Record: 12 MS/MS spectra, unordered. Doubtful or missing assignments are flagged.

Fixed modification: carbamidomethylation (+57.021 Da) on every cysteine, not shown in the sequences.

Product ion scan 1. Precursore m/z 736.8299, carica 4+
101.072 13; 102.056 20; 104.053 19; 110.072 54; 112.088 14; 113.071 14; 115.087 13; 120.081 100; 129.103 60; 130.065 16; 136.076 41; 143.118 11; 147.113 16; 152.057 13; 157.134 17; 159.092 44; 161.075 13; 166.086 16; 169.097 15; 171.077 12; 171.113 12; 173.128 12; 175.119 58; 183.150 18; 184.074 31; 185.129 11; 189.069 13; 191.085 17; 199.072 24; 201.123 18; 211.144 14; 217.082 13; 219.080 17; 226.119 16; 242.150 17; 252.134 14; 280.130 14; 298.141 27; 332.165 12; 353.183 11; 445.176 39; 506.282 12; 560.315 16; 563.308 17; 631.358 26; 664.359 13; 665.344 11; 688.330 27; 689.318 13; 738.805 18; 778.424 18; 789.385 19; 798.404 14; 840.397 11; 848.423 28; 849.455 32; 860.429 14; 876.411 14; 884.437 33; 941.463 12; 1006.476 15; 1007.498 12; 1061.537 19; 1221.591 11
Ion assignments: nothing assigned
Rank 1: none found

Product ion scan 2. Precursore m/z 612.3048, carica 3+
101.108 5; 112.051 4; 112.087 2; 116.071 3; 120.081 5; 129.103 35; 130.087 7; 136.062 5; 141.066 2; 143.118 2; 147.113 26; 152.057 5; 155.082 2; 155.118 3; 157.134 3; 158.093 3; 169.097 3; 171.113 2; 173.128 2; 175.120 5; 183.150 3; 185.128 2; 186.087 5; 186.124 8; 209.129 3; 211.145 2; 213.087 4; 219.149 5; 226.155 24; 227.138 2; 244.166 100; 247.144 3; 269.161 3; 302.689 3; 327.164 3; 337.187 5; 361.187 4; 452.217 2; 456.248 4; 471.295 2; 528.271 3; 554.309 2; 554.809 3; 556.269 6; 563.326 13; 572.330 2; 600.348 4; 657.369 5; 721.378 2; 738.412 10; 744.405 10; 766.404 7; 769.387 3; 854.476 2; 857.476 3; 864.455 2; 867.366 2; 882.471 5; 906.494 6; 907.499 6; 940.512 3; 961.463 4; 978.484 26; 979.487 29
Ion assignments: nothing assigned
Rank 1: none found

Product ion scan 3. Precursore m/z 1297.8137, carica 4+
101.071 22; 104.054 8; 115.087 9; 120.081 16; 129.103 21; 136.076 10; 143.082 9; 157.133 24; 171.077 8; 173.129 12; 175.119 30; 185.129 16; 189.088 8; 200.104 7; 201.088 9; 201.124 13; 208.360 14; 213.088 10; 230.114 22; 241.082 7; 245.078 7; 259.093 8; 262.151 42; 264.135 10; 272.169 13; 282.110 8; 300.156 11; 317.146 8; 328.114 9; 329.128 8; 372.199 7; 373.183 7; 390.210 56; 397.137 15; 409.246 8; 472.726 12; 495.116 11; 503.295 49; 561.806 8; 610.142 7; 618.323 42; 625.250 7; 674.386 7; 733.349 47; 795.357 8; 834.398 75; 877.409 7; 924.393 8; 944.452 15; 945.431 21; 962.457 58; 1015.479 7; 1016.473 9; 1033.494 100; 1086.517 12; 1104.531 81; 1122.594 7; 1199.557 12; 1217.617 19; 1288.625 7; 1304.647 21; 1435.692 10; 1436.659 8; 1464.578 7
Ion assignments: nothing assigned
Rank 1: no confident match

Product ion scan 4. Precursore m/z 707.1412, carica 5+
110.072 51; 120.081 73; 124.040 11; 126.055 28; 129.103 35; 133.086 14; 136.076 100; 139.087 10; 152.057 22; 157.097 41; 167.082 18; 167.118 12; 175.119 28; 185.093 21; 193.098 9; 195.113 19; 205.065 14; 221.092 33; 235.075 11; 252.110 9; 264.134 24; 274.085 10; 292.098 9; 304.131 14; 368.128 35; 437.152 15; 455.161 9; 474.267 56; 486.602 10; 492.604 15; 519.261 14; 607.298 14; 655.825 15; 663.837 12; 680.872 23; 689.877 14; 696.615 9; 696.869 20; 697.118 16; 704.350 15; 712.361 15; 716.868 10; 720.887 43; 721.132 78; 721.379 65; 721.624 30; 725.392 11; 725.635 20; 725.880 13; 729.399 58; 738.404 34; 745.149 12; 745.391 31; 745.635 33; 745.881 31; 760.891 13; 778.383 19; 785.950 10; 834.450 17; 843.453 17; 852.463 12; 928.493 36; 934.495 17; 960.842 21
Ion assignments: nothing assigned
Rank 1: no peptide assigned

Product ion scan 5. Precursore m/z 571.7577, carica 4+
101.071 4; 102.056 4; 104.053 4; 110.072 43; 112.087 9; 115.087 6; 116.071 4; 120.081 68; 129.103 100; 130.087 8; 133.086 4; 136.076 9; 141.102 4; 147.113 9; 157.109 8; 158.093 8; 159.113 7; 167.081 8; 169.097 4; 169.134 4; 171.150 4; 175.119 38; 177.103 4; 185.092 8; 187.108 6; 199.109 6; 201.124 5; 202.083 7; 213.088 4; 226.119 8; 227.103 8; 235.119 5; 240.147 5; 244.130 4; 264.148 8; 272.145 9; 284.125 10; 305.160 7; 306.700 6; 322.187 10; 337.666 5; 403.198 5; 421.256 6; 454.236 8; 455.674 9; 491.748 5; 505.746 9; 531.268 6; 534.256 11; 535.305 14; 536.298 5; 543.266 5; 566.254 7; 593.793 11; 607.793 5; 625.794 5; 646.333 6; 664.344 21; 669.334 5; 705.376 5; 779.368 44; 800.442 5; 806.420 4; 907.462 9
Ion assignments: nothing assigned
Rank 1: unidentified

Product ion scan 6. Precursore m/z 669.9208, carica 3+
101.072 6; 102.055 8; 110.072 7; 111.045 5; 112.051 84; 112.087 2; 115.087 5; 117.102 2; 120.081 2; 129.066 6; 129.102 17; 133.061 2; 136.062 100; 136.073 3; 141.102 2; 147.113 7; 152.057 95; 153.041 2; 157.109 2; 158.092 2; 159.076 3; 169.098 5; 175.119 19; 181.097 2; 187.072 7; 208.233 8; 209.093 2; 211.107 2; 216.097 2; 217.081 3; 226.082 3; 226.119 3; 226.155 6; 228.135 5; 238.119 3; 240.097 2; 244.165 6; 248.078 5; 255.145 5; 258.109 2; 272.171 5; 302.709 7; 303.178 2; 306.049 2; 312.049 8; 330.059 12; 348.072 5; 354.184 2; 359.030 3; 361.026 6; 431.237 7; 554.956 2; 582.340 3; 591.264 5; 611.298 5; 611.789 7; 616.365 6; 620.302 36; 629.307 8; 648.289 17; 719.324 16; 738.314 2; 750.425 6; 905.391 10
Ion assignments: nothing assigned
Rank 1: no reliable match

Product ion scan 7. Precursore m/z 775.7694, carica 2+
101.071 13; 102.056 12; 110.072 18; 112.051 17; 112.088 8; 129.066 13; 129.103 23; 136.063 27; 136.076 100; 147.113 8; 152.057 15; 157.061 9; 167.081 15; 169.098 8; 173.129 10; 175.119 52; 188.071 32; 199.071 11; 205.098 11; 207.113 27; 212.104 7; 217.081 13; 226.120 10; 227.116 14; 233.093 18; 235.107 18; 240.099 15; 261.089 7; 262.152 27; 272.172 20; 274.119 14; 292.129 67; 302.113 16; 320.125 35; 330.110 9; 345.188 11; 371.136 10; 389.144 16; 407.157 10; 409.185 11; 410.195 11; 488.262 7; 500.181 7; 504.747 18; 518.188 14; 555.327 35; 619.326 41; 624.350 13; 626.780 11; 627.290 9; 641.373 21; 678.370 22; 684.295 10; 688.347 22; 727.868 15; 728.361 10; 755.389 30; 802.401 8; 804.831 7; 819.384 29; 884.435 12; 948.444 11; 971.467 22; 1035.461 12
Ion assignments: 136.076 is imm Y | 175.119 is y1+ | 619.326 is y5+ | 320.125 is b3-H3PO4+ | 555.327 is y5-CH4SO+ | 819.384 is y7-H3PO4+ | 262.152 is y2+ | 688.347 is y6-H3PO4+ | 1035.461 is y9-H3PO4+ | 102.056 is imm E | 948.444 is y8-H3PO4+ | 409.185 is y3+ | 410.195 is y7-H3PO4++ | 345.188 is y3-CH4SO+ | 407.157 is b4-H3PO4+ | 157.061 is b2-H3PO4+ | 112.088 is imm R-NH3
Rank 1: SS[Phospho]YSEMS[Phospho]PLM[Oxidation]SR
Assignment confidence: 65%
Close rivals: S[Phospho]SYSEMS[Phospho]PLM[Oxidation]SR - 30%
Same sequence; the site is what is uncertain.

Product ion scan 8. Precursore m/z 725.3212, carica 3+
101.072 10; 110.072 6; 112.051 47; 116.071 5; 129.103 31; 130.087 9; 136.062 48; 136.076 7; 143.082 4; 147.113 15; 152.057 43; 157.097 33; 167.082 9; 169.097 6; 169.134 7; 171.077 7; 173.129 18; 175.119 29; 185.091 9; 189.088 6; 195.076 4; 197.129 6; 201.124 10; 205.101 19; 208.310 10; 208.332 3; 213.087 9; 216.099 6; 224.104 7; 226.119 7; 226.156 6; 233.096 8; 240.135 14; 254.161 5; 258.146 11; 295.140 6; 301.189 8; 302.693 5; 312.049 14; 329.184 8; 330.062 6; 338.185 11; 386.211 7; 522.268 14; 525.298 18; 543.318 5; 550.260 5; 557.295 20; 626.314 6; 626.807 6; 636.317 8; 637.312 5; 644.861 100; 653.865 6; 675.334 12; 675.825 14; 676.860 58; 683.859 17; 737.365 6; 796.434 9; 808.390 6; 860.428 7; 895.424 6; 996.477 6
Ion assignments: nothing assigned
Rank 1: no peptide assigned

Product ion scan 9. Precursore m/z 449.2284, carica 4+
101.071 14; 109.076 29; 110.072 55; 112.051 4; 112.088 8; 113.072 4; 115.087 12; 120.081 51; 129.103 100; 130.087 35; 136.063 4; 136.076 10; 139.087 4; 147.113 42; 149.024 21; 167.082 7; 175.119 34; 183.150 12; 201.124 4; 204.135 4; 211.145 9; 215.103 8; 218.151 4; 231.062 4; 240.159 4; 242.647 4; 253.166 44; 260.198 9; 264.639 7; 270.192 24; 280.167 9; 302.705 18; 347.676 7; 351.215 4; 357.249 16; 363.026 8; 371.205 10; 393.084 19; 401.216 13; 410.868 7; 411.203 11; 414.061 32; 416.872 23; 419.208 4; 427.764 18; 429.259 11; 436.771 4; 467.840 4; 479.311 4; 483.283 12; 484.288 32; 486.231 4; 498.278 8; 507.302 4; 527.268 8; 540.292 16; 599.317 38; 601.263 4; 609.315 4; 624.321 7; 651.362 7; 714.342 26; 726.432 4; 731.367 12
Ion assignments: nothing assigned
Rank 1: not identified

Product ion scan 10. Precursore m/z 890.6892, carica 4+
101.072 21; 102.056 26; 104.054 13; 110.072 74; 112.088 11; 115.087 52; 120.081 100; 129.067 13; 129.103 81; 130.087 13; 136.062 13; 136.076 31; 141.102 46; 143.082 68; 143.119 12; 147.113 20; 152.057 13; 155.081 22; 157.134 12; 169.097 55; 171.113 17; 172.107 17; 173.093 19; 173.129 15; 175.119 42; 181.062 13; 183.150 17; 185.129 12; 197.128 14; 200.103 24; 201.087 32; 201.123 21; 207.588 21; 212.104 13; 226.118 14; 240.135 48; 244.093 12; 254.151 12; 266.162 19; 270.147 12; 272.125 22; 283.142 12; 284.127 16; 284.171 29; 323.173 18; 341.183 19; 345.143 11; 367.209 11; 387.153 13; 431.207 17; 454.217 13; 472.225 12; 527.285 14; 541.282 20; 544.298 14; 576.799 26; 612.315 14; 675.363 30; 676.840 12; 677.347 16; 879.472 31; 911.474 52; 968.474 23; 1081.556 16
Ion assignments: nothing assigned
Rank 1: no peptide assigned

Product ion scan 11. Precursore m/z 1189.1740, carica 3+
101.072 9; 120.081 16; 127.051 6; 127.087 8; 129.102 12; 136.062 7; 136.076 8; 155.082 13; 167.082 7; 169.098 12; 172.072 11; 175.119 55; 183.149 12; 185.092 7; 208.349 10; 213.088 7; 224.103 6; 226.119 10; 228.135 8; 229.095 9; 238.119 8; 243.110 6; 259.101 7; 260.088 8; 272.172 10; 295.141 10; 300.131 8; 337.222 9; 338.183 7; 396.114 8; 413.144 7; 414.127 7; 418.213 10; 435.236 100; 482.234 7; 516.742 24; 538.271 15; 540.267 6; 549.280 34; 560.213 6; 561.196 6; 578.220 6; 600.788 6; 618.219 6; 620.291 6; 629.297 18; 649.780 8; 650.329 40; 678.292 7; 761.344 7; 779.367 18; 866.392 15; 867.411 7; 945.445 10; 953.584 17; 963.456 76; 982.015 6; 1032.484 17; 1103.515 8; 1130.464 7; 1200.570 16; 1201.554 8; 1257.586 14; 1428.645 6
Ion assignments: nothing assigned
Rank 1: unknown

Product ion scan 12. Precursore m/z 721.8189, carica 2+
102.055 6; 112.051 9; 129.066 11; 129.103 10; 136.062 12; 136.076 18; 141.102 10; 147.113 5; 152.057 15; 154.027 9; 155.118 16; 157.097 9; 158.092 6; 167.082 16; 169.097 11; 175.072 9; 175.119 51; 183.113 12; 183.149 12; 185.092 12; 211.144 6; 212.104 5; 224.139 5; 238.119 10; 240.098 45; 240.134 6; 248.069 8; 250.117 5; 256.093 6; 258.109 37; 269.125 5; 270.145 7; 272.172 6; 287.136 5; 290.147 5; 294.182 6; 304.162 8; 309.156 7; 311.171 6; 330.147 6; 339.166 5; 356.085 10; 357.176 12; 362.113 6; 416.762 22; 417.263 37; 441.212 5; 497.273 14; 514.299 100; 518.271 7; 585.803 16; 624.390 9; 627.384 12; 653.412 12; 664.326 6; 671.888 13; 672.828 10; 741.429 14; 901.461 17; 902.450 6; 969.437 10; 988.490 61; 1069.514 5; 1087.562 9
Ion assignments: 514.299 is y4+ | 988.490 is y8+ | 175.119 is y1+ | 258.109 is b3-H3PO4+ | 901.461 is y7+ | 585.803 is y10-H3PO4++ | 741.429 is y6+ | 497.273 is y4-NH3+ | 183.149 is internal-IP-CO | 627.384 is y5+ | 357.176 is b4-H3PO4+ | 672.828 is precursor-H3PO4++ | 356.085 is b3+ | 1087.562 is y9+ | 175.072 is b2+ | 304.162 is y2+ | 248.069 is internal-SC | 902.450 is y7+ M+1 | 362.113 is internal-SCN | 211.144 is internal-IP | 102.055 is imm E | 158.092 is y1-NH3+ | 287.136 is y2-NH3+
Rank 1: SST[Phospho]VSCNIPIER
Assignment confidence: 85%
Close rivals: SS[Phospho]TVSCNIPIER - 10%; S[Phospho]STVSCNIPIER - 5%
Same sequence; the site is what is uncertain.

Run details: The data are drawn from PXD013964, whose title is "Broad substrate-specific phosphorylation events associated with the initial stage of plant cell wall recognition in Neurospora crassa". Sample source (organism): Neurospora crassa. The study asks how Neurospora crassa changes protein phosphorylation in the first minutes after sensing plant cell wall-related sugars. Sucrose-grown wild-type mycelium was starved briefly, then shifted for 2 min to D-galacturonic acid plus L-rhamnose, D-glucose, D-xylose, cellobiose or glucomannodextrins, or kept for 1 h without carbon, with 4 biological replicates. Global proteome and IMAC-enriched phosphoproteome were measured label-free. These spectra were measured on Q Exactive.